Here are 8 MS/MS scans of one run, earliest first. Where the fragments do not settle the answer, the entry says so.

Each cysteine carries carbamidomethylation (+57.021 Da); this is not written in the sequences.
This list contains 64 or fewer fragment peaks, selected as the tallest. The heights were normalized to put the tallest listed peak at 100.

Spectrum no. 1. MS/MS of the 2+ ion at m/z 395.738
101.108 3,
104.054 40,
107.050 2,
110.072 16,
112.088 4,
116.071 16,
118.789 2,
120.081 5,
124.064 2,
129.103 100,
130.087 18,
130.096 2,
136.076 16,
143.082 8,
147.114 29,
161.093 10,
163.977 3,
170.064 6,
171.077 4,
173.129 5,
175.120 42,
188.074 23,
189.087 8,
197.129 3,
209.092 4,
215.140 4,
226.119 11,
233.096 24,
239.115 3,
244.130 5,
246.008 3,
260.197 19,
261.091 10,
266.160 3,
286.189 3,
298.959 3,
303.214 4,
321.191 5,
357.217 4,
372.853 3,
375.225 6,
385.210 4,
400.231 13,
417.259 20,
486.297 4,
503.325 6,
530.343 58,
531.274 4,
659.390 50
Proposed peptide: STVKDLK, 80%
Annotated peaks: 101.11 [immonium K]; 129.10 [y1-H2O]; 130.09 [y1-NH3]; 147.11 [y1]; 161.09 [a2]; 171.08 [b2-H2O]; 189.09 [b2]; 260.20 [y2]; 357.22 [y3-H2O]; 375.23 [y3]; 486.30 [y4-NH3]; 503.33 [y4]; 531.27 [b5]

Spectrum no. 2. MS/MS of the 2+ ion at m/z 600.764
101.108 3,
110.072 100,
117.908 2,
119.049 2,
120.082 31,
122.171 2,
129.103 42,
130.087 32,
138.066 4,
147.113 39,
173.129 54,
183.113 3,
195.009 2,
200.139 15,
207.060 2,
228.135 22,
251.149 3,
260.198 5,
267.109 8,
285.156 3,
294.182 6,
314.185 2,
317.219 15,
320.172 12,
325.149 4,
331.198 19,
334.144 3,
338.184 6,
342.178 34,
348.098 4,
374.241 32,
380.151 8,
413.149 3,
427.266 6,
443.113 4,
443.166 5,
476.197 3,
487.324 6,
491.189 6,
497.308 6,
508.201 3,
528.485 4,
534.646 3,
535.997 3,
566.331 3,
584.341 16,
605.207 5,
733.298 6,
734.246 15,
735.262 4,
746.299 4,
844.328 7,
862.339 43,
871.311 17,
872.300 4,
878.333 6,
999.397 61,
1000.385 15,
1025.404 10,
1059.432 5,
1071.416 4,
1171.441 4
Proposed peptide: unknown

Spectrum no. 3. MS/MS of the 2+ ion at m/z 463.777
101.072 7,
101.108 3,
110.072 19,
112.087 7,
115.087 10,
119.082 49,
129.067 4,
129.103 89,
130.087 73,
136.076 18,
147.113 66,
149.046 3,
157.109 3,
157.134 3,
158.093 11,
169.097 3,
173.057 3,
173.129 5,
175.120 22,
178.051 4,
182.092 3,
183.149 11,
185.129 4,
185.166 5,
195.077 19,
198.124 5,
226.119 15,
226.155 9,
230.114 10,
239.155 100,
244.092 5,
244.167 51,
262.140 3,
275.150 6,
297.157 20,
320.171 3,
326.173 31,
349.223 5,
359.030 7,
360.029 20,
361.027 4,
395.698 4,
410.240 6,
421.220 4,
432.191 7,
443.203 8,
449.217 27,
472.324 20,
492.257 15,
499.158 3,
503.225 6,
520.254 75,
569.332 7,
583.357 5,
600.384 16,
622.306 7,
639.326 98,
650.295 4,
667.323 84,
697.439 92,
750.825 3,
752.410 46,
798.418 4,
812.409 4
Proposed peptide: no peptide assigned

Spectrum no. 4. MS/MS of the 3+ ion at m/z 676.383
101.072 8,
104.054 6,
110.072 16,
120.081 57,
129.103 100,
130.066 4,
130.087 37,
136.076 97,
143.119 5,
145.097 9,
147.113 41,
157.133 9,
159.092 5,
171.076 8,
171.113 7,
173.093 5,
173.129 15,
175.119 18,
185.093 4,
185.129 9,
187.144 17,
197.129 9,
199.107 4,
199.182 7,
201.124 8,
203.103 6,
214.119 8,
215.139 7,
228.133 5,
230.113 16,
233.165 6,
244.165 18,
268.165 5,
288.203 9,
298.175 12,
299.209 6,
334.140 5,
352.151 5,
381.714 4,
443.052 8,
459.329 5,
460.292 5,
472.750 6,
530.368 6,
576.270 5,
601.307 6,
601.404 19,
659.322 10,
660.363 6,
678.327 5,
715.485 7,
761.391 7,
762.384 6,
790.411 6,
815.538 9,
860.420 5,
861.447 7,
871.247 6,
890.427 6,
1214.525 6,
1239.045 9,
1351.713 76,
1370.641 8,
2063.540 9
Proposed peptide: KFGGADTLATSYTLAAALKK, 90%
Mods: none; Chemical formula: C92H151N23O28; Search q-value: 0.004; Protein: Electron transfer flavoprotein subunit beta (etfB, A0A0B7GYW9)
Annotated peaks: 120.08 [immonium F]; 129.10 [y1-H2O]; 130.09 [y1-NH3]; 136.08 [immonium Y]; 147.11 [y1]; 214.12 [internal AAA]; 334.14 [internal TSY-H2O]; 352.15 [internal TSY]; 459.33 [y4]; 472.75 [b10-H2O++]; 530.37 [y5]; 601.40 [y6]; 659.32 [b7-H2O]; 790.41 [b8]; 815.54 [y8]; 861.45 [b9]

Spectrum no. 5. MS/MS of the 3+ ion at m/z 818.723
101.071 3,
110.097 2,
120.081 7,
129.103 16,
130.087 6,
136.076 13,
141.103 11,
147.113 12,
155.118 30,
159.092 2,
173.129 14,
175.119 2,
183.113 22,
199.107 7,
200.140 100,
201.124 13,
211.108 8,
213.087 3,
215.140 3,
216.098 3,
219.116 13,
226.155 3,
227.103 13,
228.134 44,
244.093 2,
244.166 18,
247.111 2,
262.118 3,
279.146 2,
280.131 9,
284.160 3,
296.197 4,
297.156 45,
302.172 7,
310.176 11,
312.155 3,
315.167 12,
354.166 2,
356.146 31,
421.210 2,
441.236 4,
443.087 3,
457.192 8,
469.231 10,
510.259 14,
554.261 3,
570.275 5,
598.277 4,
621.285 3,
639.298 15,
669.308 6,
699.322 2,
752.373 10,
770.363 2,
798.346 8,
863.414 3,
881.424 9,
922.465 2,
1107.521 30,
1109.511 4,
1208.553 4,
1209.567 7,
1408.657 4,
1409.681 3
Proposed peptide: unassigned
Seems to contain ions of: NISITPEEIEAEYK/2 at m/z 818.42, with 147.11 [y1]; 228.13 [b2]; 310.18 [y2]; 315.17 [b3]; 510.26 [y4]; 639.30 [y5]; 881.42 [y7]; 1107.52 [y9]

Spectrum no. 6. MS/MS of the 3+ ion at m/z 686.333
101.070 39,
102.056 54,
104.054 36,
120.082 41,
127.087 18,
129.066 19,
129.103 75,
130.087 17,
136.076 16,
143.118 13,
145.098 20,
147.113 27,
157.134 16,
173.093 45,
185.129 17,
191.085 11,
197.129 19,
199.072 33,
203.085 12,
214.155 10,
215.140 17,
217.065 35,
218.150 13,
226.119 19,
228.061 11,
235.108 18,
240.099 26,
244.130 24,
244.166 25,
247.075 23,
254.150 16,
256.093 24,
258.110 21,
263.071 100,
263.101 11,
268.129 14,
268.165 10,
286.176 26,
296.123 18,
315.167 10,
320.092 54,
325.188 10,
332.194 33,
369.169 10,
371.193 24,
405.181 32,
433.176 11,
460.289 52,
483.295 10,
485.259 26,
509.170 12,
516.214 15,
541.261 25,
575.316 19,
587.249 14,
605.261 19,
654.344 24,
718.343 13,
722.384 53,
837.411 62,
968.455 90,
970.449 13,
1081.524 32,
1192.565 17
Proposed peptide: no confident match
Seems to contain ions of: M(ox)DGITALEQIMDFDKNAK/3 at m/z 686.00, with 147.11 [y1]; 218.15 [y2]; 263.07 [b2]; 320.09 [b3]; 332.19 [y3]; 433.18 [b4]; 460.29 [y4]; 575.32 [y5]; 605.26 [b6]; 718.34 [b7]; 722.38 [y6]; 837.41 [y7]; 968.46 [y8]

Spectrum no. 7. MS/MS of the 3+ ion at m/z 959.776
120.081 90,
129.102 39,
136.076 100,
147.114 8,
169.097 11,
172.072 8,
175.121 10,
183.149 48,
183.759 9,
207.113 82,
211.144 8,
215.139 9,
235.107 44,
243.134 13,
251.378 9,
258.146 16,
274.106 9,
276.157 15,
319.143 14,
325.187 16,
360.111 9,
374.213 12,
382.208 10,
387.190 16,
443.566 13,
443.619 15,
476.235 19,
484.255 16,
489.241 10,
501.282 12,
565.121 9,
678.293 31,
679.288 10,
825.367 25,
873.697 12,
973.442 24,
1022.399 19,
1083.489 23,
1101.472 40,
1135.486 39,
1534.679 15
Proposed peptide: AYEDDAKNDLPLNGFIEFFSDAEEK, 90%
Mods: none; Chemical formula: C129H185N29O46; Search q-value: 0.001; Protein: Glutamyl-tRNA(Gln) amidotransferase subunit A (gatA, A0A0B7GXQ5)
Annotated peaks: 120.08 [immonium F]; 129.10 [y1-H2O]; 136.08 [immonium Y]; 147.11 [y1]; 172.07 [internal NG]; 183.15 [internal LP-CO]; 207.11 [a2]; 211.14 [internal LP]; 215.14 [internal IE-CO]; 235.11 [b2]; 243.13 [internal IE]; 258.15 [y2-H2O]; 274.11 [internal SDA]; 276.16 [y2]; 325.19 [internal PLN]; 382.21 [internal PLNG]; 387.19 [y3-H2O]; 476.24 [y4]; 678.29 [y6]; 825.37 [y7]; 1022.40 [b9]; 1101.47 [y9]; 1135.49 [b10]

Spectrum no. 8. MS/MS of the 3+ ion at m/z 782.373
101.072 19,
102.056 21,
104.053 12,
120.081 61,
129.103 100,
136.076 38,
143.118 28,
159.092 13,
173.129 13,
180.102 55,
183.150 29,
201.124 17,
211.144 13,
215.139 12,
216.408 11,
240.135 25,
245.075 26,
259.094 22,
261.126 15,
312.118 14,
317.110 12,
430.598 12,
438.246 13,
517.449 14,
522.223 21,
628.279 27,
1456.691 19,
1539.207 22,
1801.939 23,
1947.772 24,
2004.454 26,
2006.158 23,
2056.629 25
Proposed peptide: no confident match

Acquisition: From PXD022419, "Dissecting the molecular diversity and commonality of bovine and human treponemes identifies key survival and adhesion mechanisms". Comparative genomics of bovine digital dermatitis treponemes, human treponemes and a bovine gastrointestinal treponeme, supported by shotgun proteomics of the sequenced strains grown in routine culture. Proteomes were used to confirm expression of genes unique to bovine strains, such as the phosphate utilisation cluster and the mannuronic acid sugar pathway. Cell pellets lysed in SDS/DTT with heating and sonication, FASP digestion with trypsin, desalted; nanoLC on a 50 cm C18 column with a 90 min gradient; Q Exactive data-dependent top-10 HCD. Experimental condition: material: cell pellet. Digestion was done with trypsin. For these measurements the instrument was Q Exactive.